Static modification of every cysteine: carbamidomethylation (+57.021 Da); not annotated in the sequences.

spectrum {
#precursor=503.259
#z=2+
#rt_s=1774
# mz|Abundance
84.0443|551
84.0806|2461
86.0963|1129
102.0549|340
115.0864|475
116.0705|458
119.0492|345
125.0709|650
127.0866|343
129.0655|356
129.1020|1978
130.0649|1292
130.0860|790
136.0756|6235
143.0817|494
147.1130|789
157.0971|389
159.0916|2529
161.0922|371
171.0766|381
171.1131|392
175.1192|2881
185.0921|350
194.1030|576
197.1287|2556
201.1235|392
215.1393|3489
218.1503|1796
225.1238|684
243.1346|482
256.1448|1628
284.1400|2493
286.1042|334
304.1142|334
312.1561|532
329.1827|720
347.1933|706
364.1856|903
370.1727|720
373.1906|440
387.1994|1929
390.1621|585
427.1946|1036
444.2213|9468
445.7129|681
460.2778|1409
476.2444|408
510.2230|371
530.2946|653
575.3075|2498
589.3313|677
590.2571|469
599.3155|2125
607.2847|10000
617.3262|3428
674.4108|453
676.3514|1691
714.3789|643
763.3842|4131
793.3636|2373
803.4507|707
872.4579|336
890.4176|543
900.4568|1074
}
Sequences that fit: {"ELSTDLEAK": 0.99}
Explained intensity: 30%; Bond coverage: 7 of 8; Organism: Pisum sativum; Neutral mass: 1004.503 Da; Order taken from the database: E1-L2
Peak identities: 147.11 -> y1, 218.15 -> y2, 347.19 -> y3, 460.28 -> y4, 575.31 -> y5, 676.35 -> y6, 763.38 -> y7, 243.13 -> b2, 129.10 -> y1-18, 130.09 -> y1-17, 201.12 -> y2-17, 329.18 -> y3-18, 373.19 -> y7-18(2+), 225.12 -> b2-18, 312.16 -> b3-18, 102.05 -> a1, 215.14 -> a2, 286.10 -> STD-18 internal, 304.11 -> STD internal, 84.04 -> imm E-18, 84.08 -> imm K-17, 86.10 -> imm L/I
Likely interfering peptide: KVASSGSPWYGPDR (3+), giving 175.12 -> y1, 387.20 -> y3, 444.22 -> y4, 530.29 -> b6, 607.28 -> y5, 617.33 -> b7, 714.38 -> b8, 793.36 -> y6, 890.42 -> y7, 900.46 -> b9

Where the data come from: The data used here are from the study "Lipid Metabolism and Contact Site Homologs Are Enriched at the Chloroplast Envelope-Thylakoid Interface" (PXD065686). Origin (species): Lathyrus oleraceus. Conditions of this sample: material: chloroplast membrane fraction; extract: sucrose gradient membrane fraction, in-gel tryptic digest. Enzyme used for proteolysis: trypsin. Instrument = Orbitrap Eclipse.